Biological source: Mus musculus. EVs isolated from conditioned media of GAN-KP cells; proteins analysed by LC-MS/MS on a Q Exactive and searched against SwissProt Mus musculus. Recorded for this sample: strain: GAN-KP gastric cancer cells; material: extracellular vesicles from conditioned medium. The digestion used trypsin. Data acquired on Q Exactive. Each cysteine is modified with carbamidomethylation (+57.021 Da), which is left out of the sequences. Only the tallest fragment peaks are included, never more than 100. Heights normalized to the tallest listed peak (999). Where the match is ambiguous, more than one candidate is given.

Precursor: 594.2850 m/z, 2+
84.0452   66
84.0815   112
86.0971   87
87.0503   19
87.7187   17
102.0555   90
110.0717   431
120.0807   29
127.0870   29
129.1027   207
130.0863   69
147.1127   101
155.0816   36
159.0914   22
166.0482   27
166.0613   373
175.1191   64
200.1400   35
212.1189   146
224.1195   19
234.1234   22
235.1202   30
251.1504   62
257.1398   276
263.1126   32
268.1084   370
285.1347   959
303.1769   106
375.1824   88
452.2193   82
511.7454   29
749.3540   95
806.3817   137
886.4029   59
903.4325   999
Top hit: FHPGPGYEQR (confident)
Modified residues: none
Calculated mass: 1186.5520 Da
Error: +2.9 ppm
Share of listed intensity explained: 68%
Bonds covered: 5 of 9
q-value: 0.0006
Protein match: Prostaglandin F2 receptor negative regulator (Ptgfrn, Q9WV91)
Precursor neutral mass: 1186.555 Da
Identified fragments:
- 903.43: y8+
- 285.13: b2+
- 110.07: imm(H)
- 257.14: a2+
- 806.38: y7+
- 303.18: y2+
- 749.35: y6+
- 102.06: imm(E)
- 375.18: y6++
- 452.22: y8++
- 84.05: imm(E-H2O)
- 175.12: y1+
- 886.40: y8-NH3+
- 155.08: int(PG)
- 235.12: int(HP)
- 511.75: y9-H2O++
- 127.09: int(PG-CO)
- 120.08: imm(F)